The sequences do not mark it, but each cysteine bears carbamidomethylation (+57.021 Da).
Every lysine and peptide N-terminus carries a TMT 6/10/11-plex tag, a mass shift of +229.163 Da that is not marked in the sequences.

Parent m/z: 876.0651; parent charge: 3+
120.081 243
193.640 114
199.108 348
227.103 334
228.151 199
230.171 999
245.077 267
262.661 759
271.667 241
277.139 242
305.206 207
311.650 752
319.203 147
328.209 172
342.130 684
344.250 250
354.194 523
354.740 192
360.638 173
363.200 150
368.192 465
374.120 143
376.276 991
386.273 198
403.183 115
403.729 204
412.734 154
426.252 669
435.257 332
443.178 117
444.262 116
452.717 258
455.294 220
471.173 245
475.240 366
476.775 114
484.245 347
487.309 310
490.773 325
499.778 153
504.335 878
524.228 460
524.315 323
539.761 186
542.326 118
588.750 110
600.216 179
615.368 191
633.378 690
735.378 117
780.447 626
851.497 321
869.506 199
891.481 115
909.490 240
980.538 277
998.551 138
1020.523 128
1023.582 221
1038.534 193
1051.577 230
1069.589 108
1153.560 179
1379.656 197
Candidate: RS[+79.9663]S[+79.9663]LVDEAPEDEEFEQK 0.99
Modified residues: phosphorylation on S2 and phosphorylation on S3 | Formula: C100[13C]8H172N24[15N]2O45P2 | Calculated mass: 2625.1654 Da | Source protein: Pericentriolar material 1 protein (Pcm1, Q9R0L6) | Organism: Mus musculus | Precursor neutral mass: 2625.173 Da | Order not shown by the fragments: L4-D6, P9-E10
Fragment assignments:
120.081 243 immonium F
193.640 114 b1++
199.108 348 internal PE-CO
227.103 334 internal PE
228.151 199 b2-H3PO4++
230.171 999 cleaved tag
245.077 267 internal DE
262.661 759 ?
271.667 241 ?
277.139 242 b2++
305.206 207 ?
311.650 752 b3-H3PO4++
319.203 147 ?
328.209 172 ?
342.130 684 internal PED
344.250 250 ?
354.194 523 ?
354.740 192 ?
360.638 173 b3++
363.200 150 ?
368.192 465 b4-H3PO4++
374.120 143 internal EDE
376.276 991 y1
386.273 198 b1
403.183 115 ?
403.729 204 ?
412.734 154 ?
426.252 669 ?
435.257 332 ?
443.178 117 ?
444.262 116 ?
452.717 258 ?
455.294 220 b2-H3PO4
471.173 245 internal PEDE
475.240 366 b6-H3PO4++
476.775 114 ?
484.245 347 ?
487.309 310 y2-NH3
490.773 325 ?
499.778 153 ?
504.335 878 y2
524.228 460 b6++
524.315 323 ?
539.761 186 b7-H3PO4++
542.326 118 ?
588.750 110 b7++
600.216 179 internal PEDEE
615.368 191 y3-H2O
633.378 690 y3
735.378 117 b4-H3PO4
780.447 626 y4
851.497 321 ?
869.506 199 ?
891.481 115 y5-H2O
909.490 240 y5
980.538 277 ?
998.551 138 ?
1020.523 128 y6-H2O
1023.582 221 ?
1038.534 193 y6
1051.577 230 ?
1069.589 108 ?
1153.560 179 y7
1379.656 197 y9

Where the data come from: The sample material stems from Mus musculus. Sample details: strain: C57BL/6J; material: pancreatic islets.